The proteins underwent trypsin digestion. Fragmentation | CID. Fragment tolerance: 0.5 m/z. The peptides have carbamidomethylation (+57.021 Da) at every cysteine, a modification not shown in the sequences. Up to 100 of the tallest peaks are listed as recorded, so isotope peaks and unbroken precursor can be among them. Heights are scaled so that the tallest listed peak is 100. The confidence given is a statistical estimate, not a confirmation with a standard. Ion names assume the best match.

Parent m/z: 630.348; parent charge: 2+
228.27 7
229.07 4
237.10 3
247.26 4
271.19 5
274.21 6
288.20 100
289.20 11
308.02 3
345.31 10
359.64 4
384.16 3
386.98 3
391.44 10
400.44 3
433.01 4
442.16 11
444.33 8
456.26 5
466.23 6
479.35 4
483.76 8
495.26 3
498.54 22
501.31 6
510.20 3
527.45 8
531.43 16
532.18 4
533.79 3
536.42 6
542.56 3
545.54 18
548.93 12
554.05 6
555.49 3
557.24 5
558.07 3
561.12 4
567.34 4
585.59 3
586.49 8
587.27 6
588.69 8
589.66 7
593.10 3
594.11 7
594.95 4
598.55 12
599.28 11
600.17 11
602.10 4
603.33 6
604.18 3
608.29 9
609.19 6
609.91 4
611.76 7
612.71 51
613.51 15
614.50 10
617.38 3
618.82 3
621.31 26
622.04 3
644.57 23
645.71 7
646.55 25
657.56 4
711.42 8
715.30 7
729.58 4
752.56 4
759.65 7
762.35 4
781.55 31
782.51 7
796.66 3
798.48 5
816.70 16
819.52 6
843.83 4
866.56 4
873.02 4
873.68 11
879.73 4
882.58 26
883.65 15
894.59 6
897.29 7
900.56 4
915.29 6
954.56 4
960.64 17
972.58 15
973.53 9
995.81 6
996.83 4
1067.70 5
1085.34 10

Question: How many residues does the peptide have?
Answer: It has 13 residues.

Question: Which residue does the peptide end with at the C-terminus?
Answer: That is arginine (R).

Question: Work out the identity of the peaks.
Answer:
274.21,y2
345.31,y3
545.54,y5
646.55,y6
759.65,y7
873.68,y9
960.64,y10
501.31,b6
527.45,y5-H2O
1067.70,b12-H2O
816.70,y8 or b9
621.31,prec-H2O++

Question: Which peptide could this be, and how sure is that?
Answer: AVESGGLTTVAVR
How sure: 0.90